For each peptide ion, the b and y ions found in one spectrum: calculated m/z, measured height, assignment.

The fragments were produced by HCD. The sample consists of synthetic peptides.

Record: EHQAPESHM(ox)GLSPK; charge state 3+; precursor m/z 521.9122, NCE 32
<147.113, 13.5> <y1>
<244.166, 48.2> <y2>
<267.109, 100.0> <b2>
<331.198, 18.7> <y3>
<393.202, 18.6> <y7^2>
<395.167, 34.1> <b3>
<436.718, 35.0> <y8^2>
<458.699, 8.3> <b8^2>
<549.766, 88.5> <y10^2>
<585.285, 52.5> <y11^2>
<648.339, 21.6> <y6>
<649.314, 32.9> <y12^2>
<660.786, 8.9> <b12^2>
<692.300, 8.5> <b6>
<785.397, 6.3> <y7>
<872.429, 7.1> <y8>
<1001.472, 4.6> <y9>
<1098.525, 12.7> <y10>

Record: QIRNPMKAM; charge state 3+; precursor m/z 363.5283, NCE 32
<150.058, 100.0> <y1>
<221.095, 22.7> <y2>
<289.145, 43.9> <y5^2>
<349.190, 68.3> <y3>
<398.251, 48.6> <b3>
<470.263, 16.8> <b8^2>
<480.231, 31.8> <y4>
<512.294, 24.3> <b4>
<577.284, 14.1> <y5>
<740.387, 29.6> <b6>

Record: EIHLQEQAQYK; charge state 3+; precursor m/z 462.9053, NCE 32
<147.113, 54.2> <y1>
<243.134, 8.0> <b2>
<247.142, 3.9> <b4^2>
<310.176, 88.0> <y2>
<380.193, 31.2> <b3>
<438.235, 22.8> <y3>
<509.272, 100.0> <y4>
<637.330, 19.3> <y5>
<750.378, 16.0> <b6>
<766.373, 10.5> <y6>

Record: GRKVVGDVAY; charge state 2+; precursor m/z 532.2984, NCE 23
<182.081, 18.7> <y1>
<214.130, 1.4> <b2>
<253.118, 18.0> <y2>
<352.187, 3.9> <y3>
<356.709, 6.0> <b7^2>
<406.243, 35.5> <b8^2>
<441.293, 4.8> <b4>
<441.761, 100.0> <b9^2>
<524.235, 1.8> <y5>
<540.362, 10.1> <b5>
<597.383, 1.8> <b6>
<623.304, 1.4> <y6>
<712.410, 16.3> <b7>
<811.478, 21.0> <b8>
<882.516, 17.7> <b9>

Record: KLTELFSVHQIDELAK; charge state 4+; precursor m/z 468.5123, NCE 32
<147.113, 33.0> <y1>
<218.150, 29.7> <y2>
<242.186, 12.0> <b2>
<331.234, 13.1> <y3>
<343.234, 9.3> <b3>
<410.234, 4.8> <b7^2>
<429.563, 1.8> <y11^3>
<472.277, 55.9> <b4>
<477.256, 100.0> <y8^2>
<526.790, 16.8> <y9^2>
<528.298, 2.1> <b9^2>
<570.306, 66.2> <y10^2>
<575.304, 19.8> <y5>
<585.361, 48.4> <b5>
<592.327, 1.1> <b10^2>
<643.841, 41.8> <y11^2>
<688.388, 21.6> <y6>
<700.383, 1.7> <y12^2>
<732.429, 2.1> <b6>
<816.446, 27.4> <y7>
<953.505, 16.8> <y8>
<1139.605, 0.9> <y10>

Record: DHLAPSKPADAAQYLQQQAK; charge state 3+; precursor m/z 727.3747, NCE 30
<147.113, 28.3> <y1>
<218.150, 25.4> <y2>
<346.208, 12.8> <y3>
<459.246, 13.4> <b9^2>
<474.267, 32.3> <y4>
<503.769, 13.1> <y8^2>
<516.759, 13.0> <b10^2>
<552.278, 33.4> <b11^2>
<587.796, 41.3> <b12^2>
<602.326, 62.5> <y5>
<651.826, 72.3> <b13^2>
<715.410, 91.4> <y6>
<716.365, 50.4> <y13^2>
<733.357, 37.5> <b14^2>
<780.412, 19.4> <y14^2>
<878.473, 100.0> <y7>
<1006.532, 59.5> <y8>
<1032.511, 16.0> <b10>
<1077.569, 37.1> <y9>
<1148.606, 15.8> <y10>
<1174.585, 34.2> <b12>
<1263.633, 20.8> <y11>
<1431.723, 29.4> <y13>

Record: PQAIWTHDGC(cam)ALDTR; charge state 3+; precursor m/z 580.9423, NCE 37
<175.119, 9.1> <y1>
<226.119, 28.1> <b2>
<276.167, 100.0> <y2>
<297.156, 17.6> <b3>
<391.194, 4.5> <y3>
<410.240, 4.3> <b4>
<504.278, 3.0> <y4>
<522.730, 16.9> <y9^2>
<573.254, 8.2> <y10^2>
<575.315, 4.9> <y5>
<583.756, 0.9> <b10^2>
<596.319, 0.7> <b5>
<666.294, 6.5> <y11^2>
<722.836, 3.1> <y12^2>
<735.345, 5.2> <y6>
<758.354, 3.9> <y13^2>
<792.367, 35.6> <y7>
<907.394, 34.1> <y8>
<1044.453, 18.1> <y9>
<1145.500, 14.9> <y10>
<1331.580, 7.3> <y11>

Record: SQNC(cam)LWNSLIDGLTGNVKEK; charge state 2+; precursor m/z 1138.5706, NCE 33
<147.113, 17.7> <y1>
<216.098, 78.2> <b2>
<276.155, 16.0> <y2>
<330.141, 24.9> <b3>
<404.250, 51.9> <y3>
<490.171, 73.4> <b4>
<603.255, 46.1> <b5>
<617.362, 14.2> <y5>
<674.383, 48.6> <y6>
<775.431, 66.9> <y7>
<945.536, 100.0> <y9>
<1060.563, 58.2> <y10>
<1173.647, 39.0> <y11>
<1286.731, 16.4> <y12>
<1373.763, 21.1> <y13>

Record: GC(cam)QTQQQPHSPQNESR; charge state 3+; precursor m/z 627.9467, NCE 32
<175.119, 6.6> <y1>
<218.059, 66.7> <b2>
<262.151, 27.3> <y2>
<346.118, 12.5> <b3>
<365.678, 2.6> <y6^2>
<391.194, 4.3> <y3>
<447.166, 12.9> <b4>
<477.723, 19.3> <y8^2>
<505.237, 7.1> <y4>
<526.249, 61.8> <y9^2>
<575.224, 4.4> <b5>
<590.279, 8.8> <y10^2>
<633.295, 4.2> <y5>
<654.308, 17.2> <y11^2>
<718.337, 16.4> <y12^2>
<730.348, 79.2> <y6>
<768.861, 100.0> <y13^2>
<817.380, 60.5> <y7>
<832.890, 29.2> <y14^2>
<954.439, 13.4> <y8>
<1051.492, 97.6> <y9>
<1179.550, 8.8> <y10>

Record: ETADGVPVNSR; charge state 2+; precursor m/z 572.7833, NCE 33
<175.119, 7.9> <y1>
<231.098, 2.1> <b2>
<262.151, 1.9> <y2>
<286.661, 2.5> <y5^2>
<376.194, 2.1> <y3>
<475.262, 2.1> <y4>
<572.315, 100.0> <y5>
<671.383, 2.9> <y6>
<728.405, 17.5> <y7>
<843.432, 10.4> <y8>
<914.469, 10.8> <y9>

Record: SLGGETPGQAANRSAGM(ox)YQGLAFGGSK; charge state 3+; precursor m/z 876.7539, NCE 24
<201.123, 11.6> <b2>
<258.145, 4.3> <b3>
<315.166, 3.0> <b4>
<348.188, 4.2> <y4>
<444.209, 8.3> <b5>
<495.256, 3.8> <y5>
<545.257, 14.0> <b6>
<566.293, 3.4> <y6>
<695.327, 15.4> <y14^2>
<699.331, 2.1> <b8>
<699.342, 2.1> <b15^2>
<736.399, 6.3> <y8>
<773.378, 2.4> <y15^2>
<801.370, 1.3> <b17^2>
<827.389, 2.0> <b9>
<830.399, 3.8> <y16^2>
<864.457, 1.6> <y9>
<865.918, 7.3> <y17^2>
<901.436, 12.7> <y18^2>
<965.465, 2.7> <y19^2>
<993.976, 7.5> <y20^2>
<1027.521, 2.3> <y10>
<1042.503, 100.0> <y21^2>
<1093.026, 22.2> <y22^2>
<1157.548, 4.4> <y23^2>
<1186.058, 3.2> <y24^2>
<1214.569, 29.7> <y25^2>
<1231.578, 2.4> <y12>

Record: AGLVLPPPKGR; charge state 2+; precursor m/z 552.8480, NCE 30
<129.066, 0.3> <b2>
<175.119, 2.3> <y1>
<232.140, 0.6> <y2>
<242.150, 22.4> <b3>
<277.674, 2.4> <y5^2>
<326.200, 17.9> <y6^2>
<341.218, 26.0> <b4>
<382.742, 5.9> <y7^2>
<432.277, 1.3> <y8^2>
<454.302, 6.4> <b5>
<457.288, 2.4> <y4>
<517.329, 0.5> <y10^2>
<554.341, 9.0> <y5>
<651.394, 100.0> <y6>
<764.478, 20.7> <y7>
<863.546, 4.9> <y8>